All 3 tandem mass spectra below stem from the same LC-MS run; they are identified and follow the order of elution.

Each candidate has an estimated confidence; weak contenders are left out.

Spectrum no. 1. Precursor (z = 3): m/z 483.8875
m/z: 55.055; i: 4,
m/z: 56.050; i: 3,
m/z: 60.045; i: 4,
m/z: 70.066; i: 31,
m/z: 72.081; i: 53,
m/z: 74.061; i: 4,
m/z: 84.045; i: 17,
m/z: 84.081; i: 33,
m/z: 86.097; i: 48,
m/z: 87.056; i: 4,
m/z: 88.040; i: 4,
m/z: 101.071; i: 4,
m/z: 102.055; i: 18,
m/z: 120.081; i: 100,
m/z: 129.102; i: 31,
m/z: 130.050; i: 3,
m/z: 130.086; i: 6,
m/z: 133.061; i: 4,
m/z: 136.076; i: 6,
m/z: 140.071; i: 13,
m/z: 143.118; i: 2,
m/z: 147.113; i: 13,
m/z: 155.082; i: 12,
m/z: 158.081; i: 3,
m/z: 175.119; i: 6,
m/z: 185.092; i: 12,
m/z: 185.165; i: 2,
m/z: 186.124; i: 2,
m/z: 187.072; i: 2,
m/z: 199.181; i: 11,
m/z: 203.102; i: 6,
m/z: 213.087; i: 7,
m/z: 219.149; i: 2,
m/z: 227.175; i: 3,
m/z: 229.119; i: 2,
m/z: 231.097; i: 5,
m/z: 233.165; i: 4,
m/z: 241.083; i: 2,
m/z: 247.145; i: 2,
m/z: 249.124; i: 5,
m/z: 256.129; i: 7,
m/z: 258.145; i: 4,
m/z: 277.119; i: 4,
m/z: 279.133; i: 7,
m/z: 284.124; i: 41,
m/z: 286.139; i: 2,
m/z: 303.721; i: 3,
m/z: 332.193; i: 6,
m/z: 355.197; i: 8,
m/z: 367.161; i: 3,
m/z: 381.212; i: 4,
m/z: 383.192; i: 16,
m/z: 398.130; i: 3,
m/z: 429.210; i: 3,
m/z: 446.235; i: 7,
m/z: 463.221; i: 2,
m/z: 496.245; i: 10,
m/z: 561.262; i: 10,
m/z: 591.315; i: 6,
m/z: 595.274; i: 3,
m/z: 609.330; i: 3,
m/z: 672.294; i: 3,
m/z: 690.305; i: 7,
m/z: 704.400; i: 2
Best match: ETPGEVFEDNGQK (prob. 0.99)
Interpreted peaks:
m/z: 55.055; i: 4; id: ?,
m/z: 56.050; i: 3; id: ?,
m/z: 60.045; i: 4; id: ?,
m/z: 70.066; i: 31; id: immonium P,
m/z: 72.081; i: 53; id: immonium V,
m/z: 74.061; i: 4; id: y1 2+,
m/z: 84.045; i: 17; id: immonium E-H2O,
m/z: 84.081; i: 33; id: immonium K-NH3,
m/z: 86.097; i: 48; id: ?,
m/z: 87.056; i: 4; id: immonium N,
m/z: 88.040; i: 4; id: immonium D,
m/z: 101.071; i: 4; id: immonium Q,
m/z: 102.055; i: 18; id: a1,
m/z: 120.081; i: 100; id: immonium F,
m/z: 129.102; i: 31; id: y1-H2O,
m/z: 130.050; i: 3; id: ?,
m/z: 130.086; i: 6; id: y1-NH3,
m/z: 133.061; i: 4; id: ?,
m/z: 136.076; i: 6; id: ?,
m/z: 140.071; i: 13; id: ?,
m/z: 143.118; i: 2; id: ?,
m/z: 147.113; i: 13; id: y1,
m/z: 155.082; i: 12; id: int. PG,
m/z: 158.081; i: 3; id: ?,
m/z: 175.119; i: 6; id: ?,
m/z: 185.092; i: 12; id: ?,
m/z: 185.165; i: 2; id: ?,
m/z: 186.124; i: 2; id: ?,
m/z: 187.072; i: 2; id: int. GE,
m/z: 199.181; i: 11; id: ?,
m/z: 203.102; i: 6; id: a2,
m/z: 213.087; i: 7; id: b2-H2O,
m/z: 219.149; i: 2; id: int. VF-CO,
m/z: 227.175; i: 3; id: ?,
m/z: 229.119; i: 2; id: int. EV,
m/z: 231.097; i: 5; id: b2,
m/z: 233.165; i: 4; id: ?,
m/z: 241.083; i: 2; id: ?,
m/z: 247.145; i: 2; id: int. VF,
m/z: 249.124; i: 5; id: int. FE-CO,
m/z: 256.129; i: 7; id: int. TPG,
m/z: 258.145; i: 4; id: y2-NH3,
m/z: 277.119; i: 4; id: int. FE,
m/z: 279.133; i: 7; id: ?,
m/z: 284.124; i: 41; id: int. PGE,
m/z: 286.139; i: 2; id: int. GEV,
m/z: 303.721; i: 3; id: ?,
m/z: 332.193; i: 6; id: y3,
m/z: 355.197; i: 8; id: ?,
m/z: 367.161; i: 3; id: b4-H2O,
m/z: 381.212; i: 4; id: ?,
m/z: 383.192; i: 16; id: int. PGEV,
m/z: 398.130; i: 3; id: ?,
m/z: 429.210; i: 3; id: y4-NH3,
m/z: 446.235; i: 7; id: y4,
m/z: 463.221; i: 2; id: ?,
m/z: 496.245; i: 10; id: ?,
m/z: 561.262; i: 10; id: y5,
m/z: 591.315; i: 6; id: ?,
m/z: 595.274; i: 3; id: b6-H2O,
m/z: 609.330; i: 3; id: ?,
m/z: 672.294; i: 3; id: y6-H2O,
m/z: 690.305; i: 7; id: y6,
m/z: 704.400; i: 2; id: ?

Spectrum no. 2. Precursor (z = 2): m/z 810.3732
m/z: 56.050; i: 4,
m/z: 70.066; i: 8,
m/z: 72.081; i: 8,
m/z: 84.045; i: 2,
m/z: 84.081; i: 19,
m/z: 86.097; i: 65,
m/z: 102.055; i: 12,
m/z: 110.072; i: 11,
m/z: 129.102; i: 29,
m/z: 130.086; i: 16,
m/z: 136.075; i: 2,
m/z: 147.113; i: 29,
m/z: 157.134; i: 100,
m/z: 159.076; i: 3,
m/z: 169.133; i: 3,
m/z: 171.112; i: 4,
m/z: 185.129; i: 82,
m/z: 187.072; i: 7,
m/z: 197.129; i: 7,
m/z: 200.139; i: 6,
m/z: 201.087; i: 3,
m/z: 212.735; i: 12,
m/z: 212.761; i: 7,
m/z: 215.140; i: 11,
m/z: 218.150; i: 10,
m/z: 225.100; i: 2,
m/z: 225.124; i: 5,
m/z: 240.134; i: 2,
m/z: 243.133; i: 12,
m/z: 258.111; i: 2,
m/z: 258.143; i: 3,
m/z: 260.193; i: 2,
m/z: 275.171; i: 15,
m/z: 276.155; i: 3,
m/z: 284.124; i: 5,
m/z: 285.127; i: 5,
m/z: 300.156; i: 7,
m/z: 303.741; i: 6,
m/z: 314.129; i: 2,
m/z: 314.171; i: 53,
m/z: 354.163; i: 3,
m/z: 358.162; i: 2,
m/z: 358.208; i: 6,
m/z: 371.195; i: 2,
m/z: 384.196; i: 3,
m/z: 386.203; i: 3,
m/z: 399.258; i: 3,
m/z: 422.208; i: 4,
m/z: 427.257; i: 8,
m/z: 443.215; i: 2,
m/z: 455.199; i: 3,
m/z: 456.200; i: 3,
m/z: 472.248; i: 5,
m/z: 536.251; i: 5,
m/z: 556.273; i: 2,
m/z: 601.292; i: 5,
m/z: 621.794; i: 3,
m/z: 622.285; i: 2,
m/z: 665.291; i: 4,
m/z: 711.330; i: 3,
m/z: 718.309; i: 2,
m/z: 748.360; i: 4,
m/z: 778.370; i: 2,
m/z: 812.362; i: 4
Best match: AIELEDHFENM[+15.9949]GAK (prob. 0.99)
Interpreted peaks:
m/z: 56.050; i: 4; id: ?,
m/z: 70.066; i: 8; id: ?,
m/z: 72.081; i: 8; id: ?,
m/z: 84.045; i: 2; id: immonium E-H2O,
m/z: 84.081; i: 19; id: immonium K-NH3,
m/z: 86.097; i: 65; id: immonium L/I,
m/z: 102.055; i: 12; id: immonium E,
m/z: 110.072; i: 11; id: immonium H,
m/z: 129.102; i: 29; id: y1-H2O,
m/z: 130.086; i: 16; id: y1-NH3,
m/z: 136.075; i: 2; id: ?,
m/z: 147.113; i: 29; id: y1,
m/z: 157.134; i: 100; id: a2,
m/z: 159.076; i: 3; id: ?,
m/z: 169.133; i: 3; id: ?,
m/z: 171.112; i: 4; id: ?,
m/z: 185.129; i: 82; id: b2,
m/z: 187.072; i: 7; id: ?,
m/z: 197.129; i: 7; id: ?,
m/z: 200.139; i: 6; id: y2-H2O,
m/z: 201.087; i: 3; id: ?,
m/z: 212.735; i: 12; id: ?,
m/z: 212.761; i: 7; id: ?,
m/z: 215.140; i: 11; id: int. IE-CO,
m/z: 218.150; i: 10; id: y2,
m/z: 225.100; i: 2; id: ?,
m/z: 225.124; i: 5; id: int. IE-H2O,
m/z: 240.134; i: 2; id: ?,
m/z: 243.133; i: 12; id: int. IE,
m/z: 258.111; i: 2; id: ?,
m/z: 258.143; i: 3; id: y3-NH3,
m/z: 260.193; i: 2; id: ?,
m/z: 275.171; i: 15; id: y3,
m/z: 276.155; i: 3; id: ?,
m/z: 284.124; i: 5; id: ?,
m/z: 285.127; i: 5; id: ?,
m/z: 300.156; i: 7; id: ?,
m/z: 303.741; i: 6; id: ?,
m/z: 314.129; i: 2; id: ?,
m/z: 314.171; i: 53; id: b3,
m/z: 354.163; i: 3; id: ?,
m/z: 358.162; i: 2; id: int. LED,
m/z: 358.208; i: 6; id: y4-CH4SO,
m/z: 371.195; i: 2; id: ?,
m/z: 384.196; i: 3; id: ?,
m/z: 386.203; i: 3; id: ?,
m/z: 399.258; i: 3; id: a4,
m/z: 422.208; i: 4; id: y4,
m/z: 427.257; i: 8; id: b4,
m/z: 443.215; i: 2; id: ?,
m/z: 455.199; i: 3; id: ?,
m/z: 456.200; i: 3; id: ?,
m/z: 472.248; i: 5; id: ?,
m/z: 536.251; i: 5; id: y5,
m/z: 556.273; i: 2; id: ?,
m/z: 601.292; i: 5; id: y6-CH4SO,
m/z: 621.794; i: 3; id: ?,
m/z: 622.285; i: 2; id: ?,
m/z: 665.291; i: 4; id: y6,
m/z: 711.330; i: 3; id: ?,
m/z: 718.309; i: 2; id: y12 2+,
m/z: 748.360; i: 4; id: y7-CH4SO,
m/z: 778.370; i: 2; id: p-CH4SO 2+,
m/z: 812.362; i: 4; id: y7

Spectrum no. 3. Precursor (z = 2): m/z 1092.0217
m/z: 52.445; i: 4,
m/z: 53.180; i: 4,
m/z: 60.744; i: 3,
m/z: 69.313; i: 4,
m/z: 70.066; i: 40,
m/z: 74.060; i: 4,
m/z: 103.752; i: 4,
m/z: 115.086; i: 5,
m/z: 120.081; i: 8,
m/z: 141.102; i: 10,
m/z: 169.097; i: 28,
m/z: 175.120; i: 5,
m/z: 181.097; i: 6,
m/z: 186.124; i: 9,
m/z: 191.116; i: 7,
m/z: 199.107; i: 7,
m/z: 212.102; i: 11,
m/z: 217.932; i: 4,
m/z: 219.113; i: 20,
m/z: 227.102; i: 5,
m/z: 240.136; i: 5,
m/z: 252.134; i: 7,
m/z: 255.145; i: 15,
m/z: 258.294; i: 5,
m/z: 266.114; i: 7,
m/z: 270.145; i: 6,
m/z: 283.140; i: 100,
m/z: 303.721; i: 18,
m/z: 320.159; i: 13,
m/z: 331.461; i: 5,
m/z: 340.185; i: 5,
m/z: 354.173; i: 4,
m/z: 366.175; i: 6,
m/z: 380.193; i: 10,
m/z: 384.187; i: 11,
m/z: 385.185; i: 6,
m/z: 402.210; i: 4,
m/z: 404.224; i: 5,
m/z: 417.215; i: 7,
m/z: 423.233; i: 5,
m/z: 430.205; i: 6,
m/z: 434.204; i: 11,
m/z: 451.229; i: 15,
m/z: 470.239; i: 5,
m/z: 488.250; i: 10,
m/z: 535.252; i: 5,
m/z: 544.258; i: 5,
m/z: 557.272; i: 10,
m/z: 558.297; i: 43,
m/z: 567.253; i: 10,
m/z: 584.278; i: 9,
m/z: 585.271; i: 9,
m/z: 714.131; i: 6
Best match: FATPANPAPELSENGEPGQTR (prob. 0.90)
Interpreted peaks:
m/z: 52.445; i: 4; id: ?,
m/z: 53.180; i: 4; id: ?,
m/z: 60.744; i: 3; id: ?,
m/z: 69.313; i: 4; id: ?,
m/z: 70.066; i: 40; id: immonium P,
m/z: 74.060; i: 4; id: immonium T,
m/z: 103.752; i: 4; id: ?,
m/z: 115.086; i: 5; id: ?,
m/z: 120.081; i: 8; id: immonium F,
m/z: 141.102; i: 10; id: ?,
m/z: 169.097; i: 28; id: ?,
m/z: 175.120; i: 5; id: y1,
m/z: 181.097; i: 6; id: ?,
m/z: 186.124; i: 9; id: ?,
m/z: 191.116; i: 7; id: a2,
m/z: 199.107; i: 7; id: ?,
m/z: 212.102; i: 11; id: ?,
m/z: 217.932; i: 4; id: ?,
m/z: 219.113; i: 20; id: b2,
m/z: 227.102; i: 5; id: ?,
m/z: 240.136; i: 5; id: ?,
m/z: 252.134; i: 7; id: int. ATP-H2O,
m/z: 255.145; i: 15; id: ?,
m/z: 258.294; i: 5; id: ?,
m/z: 266.114; i: 7; id: ?,
m/z: 270.145; i: 6; id: int. ATP,
m/z: 283.140; i: 100; id: int. PAN,
m/z: 303.721; i: 18; id: ?,
m/z: 320.159; i: 13; id: b3,
m/z: 331.461; i: 5; id: ?,
m/z: 340.185; i: 5; id: int. PEL,
m/z: 354.173; i: 4; id: ?,
m/z: 366.175; i: 6; id: ?,
m/z: 380.193; i: 10; id: int. PANP,
m/z: 384.187; i: 11; id: int. TPAN,
m/z: 385.185; i: 6; id: ?,
m/z: 402.210; i: 4; id: ?,
m/z: 404.224; i: 5; id: y3,
m/z: 417.215; i: 7; id: b4,
m/z: 423.233; i: 5; id: ?,
m/z: 430.205; i: 6; id: ?,
m/z: 434.204; i: 11; id: ?,
m/z: 451.229; i: 15; id: int. PANPA,
m/z: 470.239; i: 5; id: b5-H2O,
m/z: 488.250; i: 10; id: b5,
m/z: 535.252; i: 5; id: ?,
m/z: 544.258; i: 5; id: ?,
m/z: 557.272; i: 10; id: ?,
m/z: 558.297; i: 43; id: y5,
m/z: 567.253; i: 10; id: ?,
m/z: 584.278; i: 9; id: b6-H2O,
m/z: 585.271; i: 9; id: b6-NH3,
m/z: 714.131; i: 6; id: ?

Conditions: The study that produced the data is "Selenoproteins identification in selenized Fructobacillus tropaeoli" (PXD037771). Species: Fructobacillus tropaeoli. The proteins were cleaved with trypsin. Spectra were recorded on Q Exactive HF using HCD fragmentation.